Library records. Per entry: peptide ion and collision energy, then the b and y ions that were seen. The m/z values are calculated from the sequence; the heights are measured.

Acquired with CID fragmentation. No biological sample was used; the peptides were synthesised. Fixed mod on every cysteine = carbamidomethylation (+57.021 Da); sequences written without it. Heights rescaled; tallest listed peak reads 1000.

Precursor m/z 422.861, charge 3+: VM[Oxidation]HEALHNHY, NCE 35
- 182.081  117 = y1
- 247.111  100 = b2
- 285.625  117 = y4 2+
- 292.628  33 = b5 2+
- 319.140  33 = y2
- 342.167  33 = y5 2+
- 349.171  17 = b6 2+
- 377.685  100 = y6 2+
- 384.170  50 = b3
- 433.183  133 = y3
- 442.206  100 = y7 2+
- 474.721  33 = b8 2+
- 510.736  1000 = y8 2+
- 513.213  50 = b4
- 543.251  533 = b9 2+
- 570.242  117 = y4
- 584.250  483 = b5
- 683.326  33 = y5
- 697.334  33 = b6
- 754.363  50 = y6
- 883.406  17 = y7

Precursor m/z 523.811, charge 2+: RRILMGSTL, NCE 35
- 233.150  194 = y2
- 270.192  45 = b4 2+
- 313.210  134 = b2
- 320.182  30 = y3
- 335.713  119 = b5 2+
- 364.223  134 = b6 2+
- 377.203  75 = y4
- 407.739  284 = b7 2+
- 426.294  134 = b3
- 445.760  149 = y8 2+
- 458.263  1000 = b8 2+
- 508.244  209 = y5
- 539.378  30 = b4
- 621.328  45 = y6
- 670.418  15 = b5
- 727.440  45 = b6
- 734.412  30 = y7
- 890.513  45 = y8
- 915.519  30 = b8

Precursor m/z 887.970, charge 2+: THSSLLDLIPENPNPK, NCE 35
- 326.146  30 = b3
- 454.745  20 = y8 2+
- 455.261  60 = y4
- 490.774  10 = b9 2+
- 526.262  30 = b5
- 568.801  30 = y10 2+
- 569.304  70 = y5
- 625.343  20 = y11 2+
- 639.346  70 = b6
- 660.843  20 = b12 2+
- 681.885  10 = y12 2+
- 698.347  70 = y6
- 725.401  10 = y13 2+
- 754.373  130 = b7
- 768.917  20 = y14 2+
- 795.400  1000 = y7
- 814.918  20 = b15 2+
- 837.446  20 = y15 2+
- 867.457  240 = b8
- 908.484  240 = y8
- 980.541  840 = b9
- 1021.568  80 = y9
- 1136.595  200 = y10
- 1206.636  40 = b11
- 1249.679  110 = y11
- 1320.679  60 = b12
- 1362.763  30 = y12
- 1449.795  50 = y13
- 1531.775  90 = b14
- 1536.827  110 = y14

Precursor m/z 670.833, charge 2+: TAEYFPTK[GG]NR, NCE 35
- 289.162  30 = y2
- 302.135  100 = b3
- 365.204  50 = y5 2+
- 438.738  30 = y6 2+
- 465.198  100 = b4
- 520.270  50 = y7 2+
- 531.300  30 = y3
- 584.791  200 = y8 2+
- 612.266  210 = b5
- 620.309  30 = y9 2+
- 632.347  40 = y4
- 709.319  10 = b6
- 729.400  1000 = y5
- 876.469  360 = y6
- 1039.532  90 = y7
- 1052.505  30 = b8
- 1166.548  10 = b9
- 1168.575  30 = y8

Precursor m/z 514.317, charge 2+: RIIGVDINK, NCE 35
- 147.113  20 = y1
- 261.156  140 = y2
- 270.192  30 = b2
- 374.240  460 = y3
- 383.277  60 = b3
- 384.242  10 = b7 2+
- 440.298  40 = b4
- 441.264  40 = b8 2+
- 489.267  90 = y4
- 539.366  170 = b5
- 645.357  30 = y6
- 654.393  1000 = b6
- 758.441  30 = y7
- 767.477  350 = b7
- 871.525  30 = y8
- 881.520  250 = b8

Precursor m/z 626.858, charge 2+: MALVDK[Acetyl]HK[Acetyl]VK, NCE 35
- 203.085  150 = b2
- 316.169  460 = b3
- 362.229  80 = y5 2+
- 415.237  60 = b4
- 416.287  400 = y3
- 419.743  110 = y6 2+
- 469.277  310 = y7 2+
- 504.271  50 = b8 2+
- 525.819  790 = y8 2+
- 530.264  90 = b5
- 553.346  420 = y4
- 553.805  80 = b9 2+
- 561.338  290 = y9 2+
- 700.370  80 = b6
- 723.451  400 = y5
- 837.429  270 = b7
- 838.478  1000 = y6
- 937.547  430 = y7
- 1007.534  70 = b8
- 1050.631  120 = y8
- 1106.603  120 = b9
- 1121.668  30 = y9

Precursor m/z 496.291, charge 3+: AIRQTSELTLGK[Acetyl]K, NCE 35
- 147.113  30 = y1
- 185.128  20 = b2
- 235.148  40 = b4 2+
- 244.166  80 = y4 2+
- 285.672  30 = b5 2+
- 294.689  70 = y5 2+
- 317.218  50 = y2
- 329.188  60 = b6 2+
- 341.230  50 = b3
- 351.231  90 = y6 2+
- 374.240  760 = y3
- 393.709  150 = b7 2+
- 415.753  60 = y7 2+
- 450.251  380 = b8 2+
- 459.269  50 = y8 2+
- 469.288  60 = b4
- 487.324  1000 = y4
- 500.775  50 = b9 2+
- 509.793  10 = y9 2+
- 557.317  230 = b10 2+
- 570.336  40 = b5
- 573.822  20 = y10 2+
- 585.828  50 = b11 2+
- 588.372  360 = y5
- 651.872  60 = y11 2+
- 657.368  50 = b6
- 670.880  90 = b12 2+
- 701.456  90 = y6
- 708.414  30 = y12 2+
- 786.410  150 = b7
- 830.498  40 = y7
- 899.495  60 = b8
- 1000.542  30 = b9